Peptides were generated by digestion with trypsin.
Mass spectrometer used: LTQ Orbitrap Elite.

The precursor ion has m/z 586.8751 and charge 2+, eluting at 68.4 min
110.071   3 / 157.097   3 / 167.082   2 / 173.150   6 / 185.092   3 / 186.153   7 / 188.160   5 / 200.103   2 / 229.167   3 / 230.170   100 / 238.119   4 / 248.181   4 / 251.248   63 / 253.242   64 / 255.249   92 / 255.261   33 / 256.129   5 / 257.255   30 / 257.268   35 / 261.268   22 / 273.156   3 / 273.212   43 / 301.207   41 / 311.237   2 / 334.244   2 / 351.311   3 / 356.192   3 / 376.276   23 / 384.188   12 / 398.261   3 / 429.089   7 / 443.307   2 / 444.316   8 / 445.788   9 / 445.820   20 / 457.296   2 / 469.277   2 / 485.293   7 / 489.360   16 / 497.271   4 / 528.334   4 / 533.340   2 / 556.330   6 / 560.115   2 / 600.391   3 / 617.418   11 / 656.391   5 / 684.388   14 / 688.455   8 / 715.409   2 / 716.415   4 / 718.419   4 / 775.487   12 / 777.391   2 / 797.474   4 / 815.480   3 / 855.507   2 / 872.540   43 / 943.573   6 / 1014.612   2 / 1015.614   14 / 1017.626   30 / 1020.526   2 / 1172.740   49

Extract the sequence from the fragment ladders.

Taking the precursor at m/z 586.8751 with its charge of 2+, we get a neutral mass of 1171.736 Da.

y fragments, read from the C-terminus, starting with one water and one proton (19.018):
y1 376.276: +357.258 = K(+229.16)
y2 489.360: +113.084 = L/I
y3 617.418: +128.058 = Q
y4 688.455: +71.037 = A
y5 775.487: +87.032 = S
y6 872.540: +97.053 = P
Intact peptide (MH+) less the final y ion: 300.20 = A with the terminal +229.16

b-ion series, N-terminus onward, starting at 1.007 (a proton):
b1 301.207: +300.200 = A with the terminal +229.16
b2 398.261: +97.054 = P
b3 485.293: +87.032 = S
b4 556.330: +71.037 = A
b5 684.388: +128.058 = Q
b6 797.474: +113.086 = L/I
How far from the last b ion to MH+ minus water? 357.26 = K(+229.16)

The matching peptide is (+229.16)-APSAQLK(+229.16); 1171.733 Da is its calculated mass. The mass differences alone cannot distinguish L from I.

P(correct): 0.99
Annotated peaks: 376.276 (y1), 489.360 (y2), 617.418 (y3), 688.455 (y4), 775.487 (y5), 872.540 (y6), 301.207 (b1), 398.261 (b2), 485.293 (b3), 556.330 (b4), 684.388 (b5), 797.474 (b6), 600.391 (y3-17), 855.507 (y6-17), 273.212 (a1), 457.296 (a3), 528.334 (a4), 656.391 (a5), 1172.740 (precursor), 238.119 (internal PSA-18), 256.129 (internal PSA), 384.188 (internal PSAQ), 497.271 (internal PSAQL), 230.170 (cleaved tag)